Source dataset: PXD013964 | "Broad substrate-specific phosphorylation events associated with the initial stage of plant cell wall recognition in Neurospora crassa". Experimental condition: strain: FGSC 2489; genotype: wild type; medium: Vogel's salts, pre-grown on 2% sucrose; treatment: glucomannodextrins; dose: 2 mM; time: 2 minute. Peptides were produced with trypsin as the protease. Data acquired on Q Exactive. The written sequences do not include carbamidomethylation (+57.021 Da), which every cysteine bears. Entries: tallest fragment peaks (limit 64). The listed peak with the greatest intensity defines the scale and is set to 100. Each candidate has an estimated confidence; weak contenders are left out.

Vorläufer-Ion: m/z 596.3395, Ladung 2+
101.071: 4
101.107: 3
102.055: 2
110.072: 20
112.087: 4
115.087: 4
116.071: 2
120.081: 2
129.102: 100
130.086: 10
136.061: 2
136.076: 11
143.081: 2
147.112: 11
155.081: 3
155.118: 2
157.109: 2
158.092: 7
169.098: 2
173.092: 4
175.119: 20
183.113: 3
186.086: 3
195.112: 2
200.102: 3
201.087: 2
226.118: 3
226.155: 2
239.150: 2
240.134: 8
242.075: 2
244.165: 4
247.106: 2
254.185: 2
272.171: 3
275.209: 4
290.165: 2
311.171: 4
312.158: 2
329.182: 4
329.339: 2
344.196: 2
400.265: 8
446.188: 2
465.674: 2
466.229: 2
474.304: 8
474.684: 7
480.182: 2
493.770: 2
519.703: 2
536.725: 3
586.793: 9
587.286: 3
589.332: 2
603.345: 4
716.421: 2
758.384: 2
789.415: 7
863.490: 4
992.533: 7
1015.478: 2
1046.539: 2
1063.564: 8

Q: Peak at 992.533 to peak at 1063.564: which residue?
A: Observed 71.031, residue mass 71.037, matched to alanine (A).

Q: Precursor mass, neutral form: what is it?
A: Multiplying (m/z − 1.00728) by 2 gives a neutral mass of 1190.664 Da.

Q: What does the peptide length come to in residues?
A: Residue count: 10.

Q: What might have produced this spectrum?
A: KAEFIEAQKK
Est. probability: 0.99

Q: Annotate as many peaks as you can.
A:
* 129.10 = y1-H2O
* 147.11 = y1
* 130.09 = y1-NH3
* 1063.56 = y9
* 474.30 = y4
* 789.42 = b7
* 992.53 = y8
* 603.35 = y5
* 311.17 = b3-H2O
* 101.07 = Imm-Q
* 863.49 = y7
* 275.21 = y2
* 329.18 = b3
* 183.11 = b2-NH3
* 101.11 = a1
* 716.42 = y6
* 102.06 = Imm-E
* 589.33 = b5
* 120.08 = Imm-F
* 312.16 = b3-NH3
* 1046.54 = y9-NH3